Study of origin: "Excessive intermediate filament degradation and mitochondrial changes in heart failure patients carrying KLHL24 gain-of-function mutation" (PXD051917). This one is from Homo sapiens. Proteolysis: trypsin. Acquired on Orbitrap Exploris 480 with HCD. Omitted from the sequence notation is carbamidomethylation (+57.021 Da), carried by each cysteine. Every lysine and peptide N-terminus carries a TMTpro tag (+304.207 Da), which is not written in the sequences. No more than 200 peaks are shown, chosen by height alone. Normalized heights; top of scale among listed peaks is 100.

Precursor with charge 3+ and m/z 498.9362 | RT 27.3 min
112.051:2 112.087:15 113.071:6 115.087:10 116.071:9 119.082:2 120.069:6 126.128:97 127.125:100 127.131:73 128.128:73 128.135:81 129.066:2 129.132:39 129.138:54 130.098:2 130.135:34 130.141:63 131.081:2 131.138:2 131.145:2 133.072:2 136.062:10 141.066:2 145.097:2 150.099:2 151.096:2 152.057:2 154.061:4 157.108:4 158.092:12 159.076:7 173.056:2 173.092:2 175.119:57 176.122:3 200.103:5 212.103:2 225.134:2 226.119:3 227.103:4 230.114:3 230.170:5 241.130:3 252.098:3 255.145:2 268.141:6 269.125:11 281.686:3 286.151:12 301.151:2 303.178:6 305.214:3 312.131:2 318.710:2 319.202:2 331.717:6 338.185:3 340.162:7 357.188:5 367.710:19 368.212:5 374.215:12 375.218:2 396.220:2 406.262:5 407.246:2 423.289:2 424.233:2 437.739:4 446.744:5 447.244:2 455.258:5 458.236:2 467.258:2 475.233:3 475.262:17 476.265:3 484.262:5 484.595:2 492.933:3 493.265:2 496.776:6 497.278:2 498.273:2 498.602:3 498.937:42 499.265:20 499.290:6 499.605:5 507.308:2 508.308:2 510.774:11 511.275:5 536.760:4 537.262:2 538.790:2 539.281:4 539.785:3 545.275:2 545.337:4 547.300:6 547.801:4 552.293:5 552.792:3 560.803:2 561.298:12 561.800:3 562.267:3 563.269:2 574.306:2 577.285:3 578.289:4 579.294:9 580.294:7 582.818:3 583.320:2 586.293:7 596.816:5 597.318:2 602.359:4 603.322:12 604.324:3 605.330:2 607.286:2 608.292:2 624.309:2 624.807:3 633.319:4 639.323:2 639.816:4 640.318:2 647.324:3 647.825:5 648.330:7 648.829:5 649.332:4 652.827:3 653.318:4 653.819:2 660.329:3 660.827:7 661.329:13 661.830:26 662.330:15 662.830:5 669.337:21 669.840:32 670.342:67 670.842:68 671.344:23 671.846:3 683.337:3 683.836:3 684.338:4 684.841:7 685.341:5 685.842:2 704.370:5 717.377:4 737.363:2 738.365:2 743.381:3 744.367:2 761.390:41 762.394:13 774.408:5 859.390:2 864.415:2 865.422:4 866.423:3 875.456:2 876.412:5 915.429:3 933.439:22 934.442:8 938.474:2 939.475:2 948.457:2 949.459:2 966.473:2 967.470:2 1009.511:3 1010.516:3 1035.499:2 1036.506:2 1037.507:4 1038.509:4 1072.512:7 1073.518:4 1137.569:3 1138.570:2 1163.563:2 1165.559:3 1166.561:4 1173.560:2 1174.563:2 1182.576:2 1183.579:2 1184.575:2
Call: TRGDGTQTAQR
Certainty: confident
Mods: only the fixed ones | Theoretical neutral mass: 1493.7871 Da | Mass error: -0.2 ppm | Matched intensity: 61% | Backbone bonds with an ion: 10 of 10 | Order taken from the database: none
Peak annotations: imm R-NH3 at 112.087; reporter ion at 126.128; reporter ion at 127.125; reporter ion at 127.131; reporter ion at 128.128; reporter ion at 128.135; reporter ion at 129.132; reporter ion at 129.138; reporter ion at 130.135; reporter ion at 130.141; reporter ion at 131.138; reporter ion at 131.145; y(1)-H2O at 157.108; y(1)-NH3 at 158.092; y(1) at 175.119; y(1) M+1 at 176.122; b(2)(2+) at 281.686; y(2)-NH3 at 286.151; internal QTA at 301.151; y(2) at 303.178; tag ion at 305.214; y(3)-NH3 at 357.188; b(4)(2+) at 367.710; b(4)(2+) M+1 at 368.212; y(3) at 374.215; y(3) M+1 at 375.218; b(5)(2+) at 396.220; b(1) at 406.262; b(6)-H2O(2+) at 437.739; b(6)(2+) at 446.744; b(6)(2+) M+1 at 447.244; y(4)-NH3 at 458.236; y(4) at 475.262; y(4) M+1 at 476.265; prec-H2O(3+) at 492.933; prec-H2O(3+) M+1 at 493.265; prec(3+) at 498.937; b(7)(2+) at 510.774; b(7)(2+) M+1 at 511.275; y(10)-NH3(2+) at 536.760; y(10)-NH3(2+) M+1 at 537.262; y(10)(2+) at 545.275; b(2)-NH3 at 545.337; b(8)-H2O(2+) at 552.293; b(8)-H2O(2+) M+1 at 552.792; b(8)(2+) at 561.298; b(8)(2+) M+1 at 561.800; y(5)-NH3 at 586.293; b(9)(2+) at 596.816; b(9)(2+) M+1 at 597.318; b(3)-NH3 at 602.359; y(5) at 603.322; y(5) M+1 at 604.324; y(5) M+2 at 605.330; y(6) at 704.370; y(7)-H2O at 743.381; y(7)-NH3 at 744.367; y(7) at 761.390; y(7) M+1 at 762.394; b(5)-NH3 at 774.408; y(8)-NH3 at 859.390; b(6)-NH3 at 875.456; y(8) at 876.412; y(9)-H2O at 915.429; y(9) at 933.439; y(9) M+1 at 934.442; y(10)-NH3 at 1072.512; y(10)-NH3 M+1 at 1073.518